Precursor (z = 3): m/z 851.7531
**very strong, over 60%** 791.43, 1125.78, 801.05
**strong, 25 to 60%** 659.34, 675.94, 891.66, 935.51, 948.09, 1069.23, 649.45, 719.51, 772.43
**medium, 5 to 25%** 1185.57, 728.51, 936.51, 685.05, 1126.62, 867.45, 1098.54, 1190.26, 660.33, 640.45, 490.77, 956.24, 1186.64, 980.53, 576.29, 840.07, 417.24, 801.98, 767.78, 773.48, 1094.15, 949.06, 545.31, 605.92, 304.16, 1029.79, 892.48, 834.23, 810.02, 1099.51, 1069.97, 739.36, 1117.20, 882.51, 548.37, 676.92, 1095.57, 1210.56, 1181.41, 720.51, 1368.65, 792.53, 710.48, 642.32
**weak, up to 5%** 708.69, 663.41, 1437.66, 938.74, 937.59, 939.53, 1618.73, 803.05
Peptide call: (+304.21)-AAEYQLN(+0.98)DSASYYLNQLER (prob. 99%)
PTMs: a TMTpro tag on the N-terminus and deamidation on N7 | Elemental formula: C106[13C]7H170N26[15N]2O39 | Monoisotopic mass: 2552.2356 Da | Backbone bonds with an ion: 16 of 18 | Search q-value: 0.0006 | From protein: Guanine nucleotide-binding protein G(t) subunit alpha-2 (GNAT2, P19087) | Residues the ladder does not order: A1-E3
Peak labels: 1125.78 (b17++), 801.05 (b12-H2O++), 659.34 (y5), 675.94 (b10-H2O++), 891.66 (b13++), 935.51 (y7), 948.09 (b14++), 1069.23 (b16++), 649.45 (b9++), 719.51 (b11-H2O++), 772.43 (y6), 1185.57 (y9), 728.51 (b11++), 936.51 (y7 isotope), 685.05 (b10++), 867.45 (b5), 1098.54 (y8), 1190.26 (b18++), 660.33 (y5 isotope), 640.45 (b9-H2O++), 490.77 (b6++), 1186.64 (y9 isotope), 980.53 (b6), 576.29 (b3), 417.24 (y3), 773.48 (y6 isotope), 545.31 (y4), 605.92 (b8++), 304.16 (y2), 810.02 (b12++), 1099.51 (y8 isotope), 739.36 (b4), 882.51 (b13-H2O++), 548.37 (a3), 1095.57 (b7), 1210.56 (b8), 1368.65 (b10), 642.32 (y5-NH3), 663.41 (y11-H2O++), 1437.66 (b11-H2O), 1618.73 (b12)

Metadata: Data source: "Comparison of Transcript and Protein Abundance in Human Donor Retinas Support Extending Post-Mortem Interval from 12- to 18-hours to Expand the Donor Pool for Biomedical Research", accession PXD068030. The sample was prepared from Homo sapiens. Sample details: material: retina (macular punch inferior to fovea); mixed in multiplex: post-mortem interval 12 h and 18 h, 7 donors; fraction: high pH fraction 21% acetonitrile. Protein cleavage by trypsin. Spectra from Orbitrap Eclipse, fragmentation method CID. Expect fragment mass errors of up to 0.5 m/z.